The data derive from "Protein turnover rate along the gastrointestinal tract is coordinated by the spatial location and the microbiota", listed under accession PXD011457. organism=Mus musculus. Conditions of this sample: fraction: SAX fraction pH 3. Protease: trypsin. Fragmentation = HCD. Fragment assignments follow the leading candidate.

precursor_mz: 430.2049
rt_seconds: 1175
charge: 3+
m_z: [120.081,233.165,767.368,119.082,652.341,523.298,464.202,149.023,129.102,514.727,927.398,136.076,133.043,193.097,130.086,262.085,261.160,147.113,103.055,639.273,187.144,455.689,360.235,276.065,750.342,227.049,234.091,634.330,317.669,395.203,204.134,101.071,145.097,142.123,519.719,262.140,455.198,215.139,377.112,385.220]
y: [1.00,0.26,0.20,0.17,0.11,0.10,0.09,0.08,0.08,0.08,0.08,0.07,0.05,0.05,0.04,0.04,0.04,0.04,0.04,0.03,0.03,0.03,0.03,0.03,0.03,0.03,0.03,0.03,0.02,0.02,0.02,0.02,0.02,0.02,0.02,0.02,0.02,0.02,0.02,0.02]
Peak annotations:
147.113  y1
204.134  y2
360.235  y3
523.298  y4
652.341  y5
767.368  y6
927.398  y7
464.202  y7^2+
514.727  y8^2+
261.160  b2
129.102  y1-H2O
130.086  y1-NH3
634.330  y5-H2O
317.669  y5-H2O^2+
750.342  y6-NH3
455.198  y7-H2O^2+
455.689  y7-NH3^2+
233.165  a2
187.144  int LT-CO
215.139  int LT
234.091  int TC(cam)-CO
262.085  int TC(cam)
276.065  int C(cam)D
377.112  int TC(cam)D
120.081  imm. F
133.043  imm. C(cam)
136.076  imm. Y
Candidates, best first:
1) FLTC(cam)DEYRGK (prob. 0.99)
Modified residues: carbamidomethylation on C4
Formula: C56H85N15O18S
Monoisotopic mass: 1287.5918 Da
Error: +0.9 ppm
Matched intensity: 83%
Source protein: Inositol 1,4,5-trisphosphate-gated calcium channel ITPR3 (Itpr3, P70227)
Protein positions: 251-260
Species: Mus musculus
Measured neutral mass: 1287.593 Da
Order not fixed by the main ion series: F1-L2